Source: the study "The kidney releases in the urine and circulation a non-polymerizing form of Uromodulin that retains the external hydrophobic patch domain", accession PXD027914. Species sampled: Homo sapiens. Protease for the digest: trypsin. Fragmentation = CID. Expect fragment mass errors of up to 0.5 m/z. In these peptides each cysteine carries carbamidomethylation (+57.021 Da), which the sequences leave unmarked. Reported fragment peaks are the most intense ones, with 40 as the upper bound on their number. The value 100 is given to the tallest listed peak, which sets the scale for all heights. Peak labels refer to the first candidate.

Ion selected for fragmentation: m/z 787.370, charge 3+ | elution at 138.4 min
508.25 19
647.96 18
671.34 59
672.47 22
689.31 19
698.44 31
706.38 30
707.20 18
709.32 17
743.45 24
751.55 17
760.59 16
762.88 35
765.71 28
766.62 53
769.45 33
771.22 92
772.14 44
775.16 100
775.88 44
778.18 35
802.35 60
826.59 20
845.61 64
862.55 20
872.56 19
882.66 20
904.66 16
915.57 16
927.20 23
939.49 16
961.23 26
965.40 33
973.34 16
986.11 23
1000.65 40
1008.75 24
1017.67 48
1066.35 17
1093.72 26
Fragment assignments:
m/z 508.25: y3+ +M[Oxidation]WR
m/z 671.34: y4+ +Y
m/z 802.35: y5+ +M
m/z 965.40: y6+ +Y
m/z 1066.35: y7+ +T
m/z 778.18: y11++
m/z 826.59: y12++ +P
m/z 904.66: y13++ +R
m/z 961.23: y14++ +L
m/z 1017.67: y15++ +I
m/z 709.32: b5+
m/z 647.96: b10++
m/z 698.44: b11++ +T
m/z 845.61: b13++ +YM
m/z 927.20: b14++ +Y
m/z 1000.65: b15++ +M[Oxidation]
m/z 1093.72: b16++ +W
m/z 689.31: b11-H2O++
m/z 672.47: y4+ isotope
Top hit: YYILRPEVMETYMYM[Oxidation]WR [99%]
Explained intensity: 46%
Cleavages seen: 12 of 16
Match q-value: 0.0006
From protein: Mannosyl-oligosaccharide 1,2-alpha-mannosidase IA (MAN1A1, P33908)
Residues: 541-557
Precursor neutral mass: 2359.088 Da
Order taken from the database: E7-E10